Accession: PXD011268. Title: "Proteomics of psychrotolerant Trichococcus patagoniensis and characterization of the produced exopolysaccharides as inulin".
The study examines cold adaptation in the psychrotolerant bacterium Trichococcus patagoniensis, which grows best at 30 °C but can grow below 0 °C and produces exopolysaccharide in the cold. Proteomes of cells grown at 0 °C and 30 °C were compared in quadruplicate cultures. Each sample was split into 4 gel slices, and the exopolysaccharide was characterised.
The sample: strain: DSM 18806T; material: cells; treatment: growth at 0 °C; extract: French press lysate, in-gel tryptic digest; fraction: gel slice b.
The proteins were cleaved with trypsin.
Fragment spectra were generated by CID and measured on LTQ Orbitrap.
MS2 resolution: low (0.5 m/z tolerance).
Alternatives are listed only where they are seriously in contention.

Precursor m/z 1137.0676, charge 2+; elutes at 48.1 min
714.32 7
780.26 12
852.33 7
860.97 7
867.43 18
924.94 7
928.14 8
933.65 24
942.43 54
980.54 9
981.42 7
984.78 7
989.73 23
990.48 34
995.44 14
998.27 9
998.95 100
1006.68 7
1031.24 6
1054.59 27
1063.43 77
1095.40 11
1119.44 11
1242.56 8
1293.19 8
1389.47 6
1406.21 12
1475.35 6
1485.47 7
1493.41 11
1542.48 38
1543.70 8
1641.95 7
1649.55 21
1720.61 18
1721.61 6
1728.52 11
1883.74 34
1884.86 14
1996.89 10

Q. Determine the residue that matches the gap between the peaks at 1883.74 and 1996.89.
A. Gap of 113.15 observed, consistent with residue mass 113.08 for leucine or isoleucine (L/I).

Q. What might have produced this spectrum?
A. GIIFNSVGNEFDLSRAYIEE, probability 99%

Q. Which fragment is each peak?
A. b18^2 (998.95); b19^2 (1063.43); b17^2 (942.43); y13 (1542.48); b17 (1883.74); b15 (1649.55); b16 (1720.61); y7 (867.43); b17 iso1 (1884.86); y17^2 (995.44); y6 (780.26); b13 (1406.21); y9 (1095.40); b14 (1493.41); y15 (1728.52); b18 (1996.89); y8 (980.54); b12 (1293.19); y10 (1242.56); y12 (1485.47); y8 iso1 (981.42); b16^2 (860.97); b7-17 (714.32); b10 (1031.24); b13-17 (1389.47); b16 iso1 (1721.61); b14-18 (1475.35)

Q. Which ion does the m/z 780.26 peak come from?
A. It is y6 at m/z 780.26: the last 6 residues (RAYIEE), charge 1+.

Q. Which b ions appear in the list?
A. b10, b12, b13, b14, b15, b16, b17, b18 and b19.

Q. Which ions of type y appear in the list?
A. y6, y7, y8, y9, y10, y12, y13, y15 and y17.

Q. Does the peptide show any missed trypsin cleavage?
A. The peptide has 1, after R15.